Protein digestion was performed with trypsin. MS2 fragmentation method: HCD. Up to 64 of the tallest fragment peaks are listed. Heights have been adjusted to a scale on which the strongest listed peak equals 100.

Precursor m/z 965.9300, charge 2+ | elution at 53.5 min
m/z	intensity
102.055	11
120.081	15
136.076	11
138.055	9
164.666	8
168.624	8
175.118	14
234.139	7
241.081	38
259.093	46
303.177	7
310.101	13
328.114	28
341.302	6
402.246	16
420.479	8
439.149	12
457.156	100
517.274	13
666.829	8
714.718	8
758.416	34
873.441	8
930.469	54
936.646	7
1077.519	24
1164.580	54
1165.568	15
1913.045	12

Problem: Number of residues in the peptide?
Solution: It has 16 residues.

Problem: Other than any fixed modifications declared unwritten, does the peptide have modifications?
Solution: Yes. Modification(s): cyclisation to pyroglutamate on the N-terminus.

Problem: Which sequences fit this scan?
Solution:
#1 (pyro)-QSEEFYSFGDLQDVQR 98%

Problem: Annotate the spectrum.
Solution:
  457.156 b4
  930.469 y8
  259.093 internal EE
  241.081 internal EE-H2O
  758.416 y6
  328.114 b3
  402.246 y3
  120.081 imm. F
  175.118 y1
  517.274 y4
  310.101 b3-H2O
  439.149 b4-H2O
  102.055 imm. E
  136.076 imm. Y
  873.441 y7
  303.177 y2

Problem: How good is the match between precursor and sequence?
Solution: We calculate m/z 965.9263, so the error is +3.8 ppm.

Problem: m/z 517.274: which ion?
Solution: The signal at m/z 517.274 is annotated y4: the last 4 residues (DVQR), charge 1+.